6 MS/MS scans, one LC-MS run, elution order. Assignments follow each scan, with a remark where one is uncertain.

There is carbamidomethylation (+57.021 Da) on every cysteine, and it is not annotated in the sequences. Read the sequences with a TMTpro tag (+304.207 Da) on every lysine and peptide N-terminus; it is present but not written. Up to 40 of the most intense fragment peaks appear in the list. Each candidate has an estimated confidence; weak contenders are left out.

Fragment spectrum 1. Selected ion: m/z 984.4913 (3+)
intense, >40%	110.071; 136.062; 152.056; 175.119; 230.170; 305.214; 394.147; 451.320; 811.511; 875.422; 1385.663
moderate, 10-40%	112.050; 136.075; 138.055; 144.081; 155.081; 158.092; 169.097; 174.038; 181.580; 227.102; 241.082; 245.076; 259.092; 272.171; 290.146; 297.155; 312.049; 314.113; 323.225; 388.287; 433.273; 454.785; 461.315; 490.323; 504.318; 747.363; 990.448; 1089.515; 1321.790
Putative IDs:
1. RLPAS[+79.9663]PVISNM[+15.9949]PAQVDQGVATEDR [confident, 99%]
PTMs: phosphorylation on S5 and oxidation on M11; Calculated mass: 2950.4544 Da; Intensity explained: 44%; Species: Mus musculus; Neutral mass: 2950.452 Da
Annotation:
y1	175.119
b5-H3PO4	811.511
y8	875.422
whole tag	305.214
y13	1385.663
b10-H3PO4	1321.790
y10	1089.515
b7-H3PO4^2	504.318
y7	747.363
y2	290.146
y9	990.448
b6-H3PO4^2	454.785
int. PAQ	297.155
b1	461.315
y1-NH3	158.092

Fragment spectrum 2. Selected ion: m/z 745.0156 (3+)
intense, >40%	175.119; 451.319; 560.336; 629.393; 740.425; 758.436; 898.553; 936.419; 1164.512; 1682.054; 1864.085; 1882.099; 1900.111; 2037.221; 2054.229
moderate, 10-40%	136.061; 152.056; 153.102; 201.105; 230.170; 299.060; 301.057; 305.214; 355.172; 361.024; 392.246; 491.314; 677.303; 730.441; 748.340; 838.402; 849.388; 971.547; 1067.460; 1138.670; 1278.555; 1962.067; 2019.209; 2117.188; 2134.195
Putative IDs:
1. SVS[+79.9663]PTVNPMSTAMQNER [confident, 99%]
PTMs: phosphorylation on S3; Calculated mass: 2232.0241 Da; Intensity explained: 39%; Species: Mus musculus; Neutral mass: 2232.025 Da
Annotation:
y10	1164.512
y8	936.419
b3-H3PO4	560.336
b5-H3PO4	758.436
y1	175.119
b7-H3PO4	971.547
y11	1278.555
y6	748.340
b5-H2O	838.402
y9	1067.460
y5	677.303
y7	849.388
b1	392.246
whole tag	305.214
b2	491.314

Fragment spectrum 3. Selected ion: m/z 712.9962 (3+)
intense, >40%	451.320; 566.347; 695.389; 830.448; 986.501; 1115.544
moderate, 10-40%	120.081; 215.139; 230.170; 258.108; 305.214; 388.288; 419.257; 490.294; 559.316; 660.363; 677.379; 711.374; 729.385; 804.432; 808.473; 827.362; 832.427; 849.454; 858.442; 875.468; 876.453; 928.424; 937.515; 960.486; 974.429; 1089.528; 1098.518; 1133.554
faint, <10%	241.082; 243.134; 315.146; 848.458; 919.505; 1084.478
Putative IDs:
1. NAS[+79.9663]TS[+79.9663]FQELEDK [fairly confident, 85%]
2. NAST[+79.9663]S[+79.9663]FQELEDK [doubtful, 10%]
PTMs: phosphorylation on S3 and phosphorylation on S5; Calculated mass: 2135.9674 Da; Intensity explained: 40%; Species: Mus musculus; Neutral mass: 2135.967 Da
Annotation (first sequence):
y3	695.389
y2	566.347
y1	451.320
y4	808.473
b2	490.294
y5	937.515
b1	419.257
y3-H2O	677.379
b3-H3PO4	559.316
immonium F	120.081
whole tag	305.214
b5-H3PO4	827.362
b6-H3PO4	974.429
b4-H3PO4	660.363
y5-H2O	919.505

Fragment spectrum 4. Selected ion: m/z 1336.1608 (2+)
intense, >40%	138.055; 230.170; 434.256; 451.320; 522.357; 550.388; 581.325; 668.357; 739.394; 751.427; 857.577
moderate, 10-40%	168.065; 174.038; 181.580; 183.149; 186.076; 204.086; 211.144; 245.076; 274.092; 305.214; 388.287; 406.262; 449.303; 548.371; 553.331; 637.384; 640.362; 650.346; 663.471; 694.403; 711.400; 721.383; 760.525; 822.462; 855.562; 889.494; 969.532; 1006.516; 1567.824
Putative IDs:
1. EFSAPST[+79.9663]PTGTLEFAGGDAK [tentative, 55%]
2. EFSAPS[+79.9663]TPTGTLEFAGGDAK [tentative, 45%]
Species: Mus musculus; Neutral mass: 2670.307 Da
Annotation (first sequence):
y1	451.320
b1	434.256
b3	668.357
b4	739.394
y2	522.357
y5	751.427
b2	581.325
b4-H2O	721.383
whole tag	305.214
b7-H3PO4	1006.516
a4	711.400
y6	822.462
b3-H2O	650.346
y7	969.532
y13	1567.824
y4	694.403
a2	553.331
y3	637.384
a3	640.362
a1	406.262

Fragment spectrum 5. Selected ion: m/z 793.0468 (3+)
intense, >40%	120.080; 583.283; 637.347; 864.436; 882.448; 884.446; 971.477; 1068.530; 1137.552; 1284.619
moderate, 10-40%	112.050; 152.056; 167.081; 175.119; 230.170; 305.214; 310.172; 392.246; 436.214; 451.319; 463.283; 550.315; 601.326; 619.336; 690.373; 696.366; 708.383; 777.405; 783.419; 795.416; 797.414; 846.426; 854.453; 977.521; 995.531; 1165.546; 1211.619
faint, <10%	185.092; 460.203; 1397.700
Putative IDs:
1. SASSASSLFS[+79.9663]PSSTLFSSSR [confident, 99%]
PTMs: phosphorylation on S10; Calculated mass: 2376.1171 Da; Intensity explained: 87%; Species: Mus musculus; Neutral mass: 2376.119 Da
Annotation:
y12-H3PO4	1284.619
y10	1068.530
b7-H2O	864.436
y9	971.477
b7	882.448
y11-H3PO4	1137.552
y5	583.283
immonium F	120.080
b4	637.347
y8	884.446
b6-H2O	777.405
b5	708.383
b4-H2O	619.336
b6	795.416
y7	797.414
b5-H2O	690.373
y4	436.214
y6	696.366
b8	995.531
b3	550.315
b2	463.283
int. PS-H2O	167.081
y1	175.119
b8-H2O	977.521
b10-H3PO4	1211.619
whole tag	305.214
a7	854.453
b1	392.246
int. PS	185.092
y13-H3PO4	1397.700

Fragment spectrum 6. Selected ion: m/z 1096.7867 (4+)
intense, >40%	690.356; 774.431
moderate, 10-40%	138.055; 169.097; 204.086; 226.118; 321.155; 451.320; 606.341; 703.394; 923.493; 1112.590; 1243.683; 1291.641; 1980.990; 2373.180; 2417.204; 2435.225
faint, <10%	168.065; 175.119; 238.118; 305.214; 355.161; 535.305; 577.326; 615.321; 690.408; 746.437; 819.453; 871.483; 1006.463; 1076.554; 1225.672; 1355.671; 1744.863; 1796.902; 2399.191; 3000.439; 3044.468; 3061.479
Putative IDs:
1. TEAPAPAS[+79.9663]TIPQESWPGPTTPSPTSRPPWAVDPAFAER [doubtful, 25%]
2. TEAPAPASTIPQESWPGPTT[+79.9663]PSPTSRPPWAVDPAFAER [doubtful, 25%]
3. TEAPAPASTIPQES[+79.9663]WPGPTTPSPTSRPPWAVDPAFAER [doubtful, 20%]
4. TEAPAPAST[+79.9663]IPQESWPGPTTPSPTSRPPWAVDPAFAER [doubtful, 10%]
Neutral mass: 4383.118 Da
Annotation (first sequence):
y6	690.356
b5	774.431
b3	606.341
y18	1980.990
y23-NH3	2417.204
b9-H3PO4	1112.590
int. PQ	226.118
b4	703.394
int. AP	169.097
y12	1355.671
y28-NH3	3044.468
int. PQE	355.161
b2	535.305
y1	175.119
b6	871.483
a5	746.437
y16	1796.902
b10-H3PO4	1225.672
whole tag	305.214
y28	3061.479

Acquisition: Species: Mus musculus. Conditions of this sample: material: chondrocytes; extract: phosphopeptide enriched (Fe-NTA); fraction: 06. The digestion used trypsin. The instrument used was Orbitrap Fusion Lumos.